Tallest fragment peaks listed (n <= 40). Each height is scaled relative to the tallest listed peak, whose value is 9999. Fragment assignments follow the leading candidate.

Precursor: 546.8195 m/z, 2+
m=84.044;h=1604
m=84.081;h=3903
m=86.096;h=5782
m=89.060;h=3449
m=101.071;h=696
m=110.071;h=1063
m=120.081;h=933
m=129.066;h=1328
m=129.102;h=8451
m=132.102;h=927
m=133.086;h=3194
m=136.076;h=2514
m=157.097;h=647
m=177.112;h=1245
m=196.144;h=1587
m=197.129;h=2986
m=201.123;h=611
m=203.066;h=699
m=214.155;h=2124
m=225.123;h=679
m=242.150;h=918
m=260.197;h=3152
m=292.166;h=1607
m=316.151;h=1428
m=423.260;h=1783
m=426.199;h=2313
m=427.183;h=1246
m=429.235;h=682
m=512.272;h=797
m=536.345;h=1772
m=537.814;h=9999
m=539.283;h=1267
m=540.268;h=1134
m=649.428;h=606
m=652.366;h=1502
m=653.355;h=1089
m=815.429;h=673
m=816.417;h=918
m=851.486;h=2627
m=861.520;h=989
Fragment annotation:
* 132.102 = y1
* 260.197 = y2
* 423.260 = y3
* 536.345 = y4
* 649.428 = y5
* 851.486 = y7
* 242.150 = b2
* 225.123 = b2-NH3
* 426.199 = b4-H2O
* 427.183 = b4-NH3
* 539.283 = b5-H2O
* 540.268 = b5-NH3
* 652.366 = b6-H2O
* 653.355 = b6-NH3
* 815.429 = b7-H2O
* 816.417 = b7-NH3
* 101.071 = a1
* 214.155 = a2
* 537.814 = precursor-H2O²⁺
* 201.123 = int. IS
* 203.066 = int. SD
* 292.166 = int. YK
* 316.151 = int. ISD
* 429.235 = int. ISDI
* 84.044 = imm(Q-NH3)
* 84.081 = imm(K-NH3)
* 86.096 = imm(L/I)
* 136.076 = imm(Y)
Suggested sequence: QISDILYKL
Chance of being right: 99%
PTMs: none
Mass error: +1.6 ppm
Source protein: Nebulin (NEB, P20929)
Position in protein: 7171-7179
Protein's organism: Homo sapiens
Order taken from the database: Q1-I2, S3-D4

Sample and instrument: Sampled organism(s): Homo sapiens. Conditions of this sample: run type: fraction series; strain: SK-N-MC expressing HLA-A*02:01; material: cells; health: Ewing sarcoma; treatment: interferon gamma; dose: 100 IU/mL; time: 24 h; extract: HLA class I peptides (bb7.2 immunoprecipitation); fraction: 10. The samples were not digested with a protease. Recorded with HCD fragmentation (instrument: Orbitrap Fusion).